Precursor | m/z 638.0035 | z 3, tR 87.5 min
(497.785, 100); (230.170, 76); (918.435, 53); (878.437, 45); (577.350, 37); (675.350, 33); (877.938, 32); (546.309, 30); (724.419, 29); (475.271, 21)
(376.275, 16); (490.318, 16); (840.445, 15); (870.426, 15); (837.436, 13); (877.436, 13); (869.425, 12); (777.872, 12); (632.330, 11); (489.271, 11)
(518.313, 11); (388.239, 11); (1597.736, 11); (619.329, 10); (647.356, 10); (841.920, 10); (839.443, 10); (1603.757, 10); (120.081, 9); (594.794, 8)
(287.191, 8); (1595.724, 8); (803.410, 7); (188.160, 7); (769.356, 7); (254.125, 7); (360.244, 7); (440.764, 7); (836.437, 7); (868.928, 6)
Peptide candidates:
* (+229.16)-GTSAEQDNRFSNK(+229.16) (prob. 0.99)
Modifications: a TMT 6/10/11-plex tag on the N-terminus and a TMT 6/10/11-plex tag on K13 | Elemental formula: C74[13C]8H132N22[15N]2O28 | Monoisotopic mass: 1910.9852 Da | Mass error: +1.8 ppm | Share of listed intensity explained: 69% | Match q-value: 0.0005 | From protein: Serine/arginine repetitive matrix protein 1 (SRRM1, Q8IYB3) | Position in protein: 8-20 | Taxon: Homo sapiens | Measured neutral mass: 1910.989 Da | Residues whose order the peaks leave open: none
Explained peaks:
120.081  imm(F)
230.170  whole tag
287.191  b1
360.244  a2
376.275  y1
388.239  b2
440.764  y5²⁺
475.271  b3
489.271  y6-NH3²⁺
490.318  y2
497.785  y6²⁺
518.313  a4
546.309  b4
577.350  y3
594.794  b9²⁺
619.329  y8²⁺
632.330  precursor-NH3³⁺
647.356  a5
675.350  b5
724.419  y4
803.410  b6
918.435  b7

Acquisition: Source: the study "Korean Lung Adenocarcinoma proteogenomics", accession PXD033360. The sample is from Homo sapiens. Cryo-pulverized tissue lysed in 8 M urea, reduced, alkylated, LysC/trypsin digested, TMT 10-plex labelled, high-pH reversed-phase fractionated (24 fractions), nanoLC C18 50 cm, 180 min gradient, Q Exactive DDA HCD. Sample conditions: material: lung tissue; clinical group: never-smoker lung adenocarcinoma without EGFR or ALK alteration; extract: tryptic peptides, high-pH reversed-phase fraction, global proteome; fraction: 7. The protease here was trypsin. The mass spectrometer used was Q Exactive, with HCD as the fragmentation method.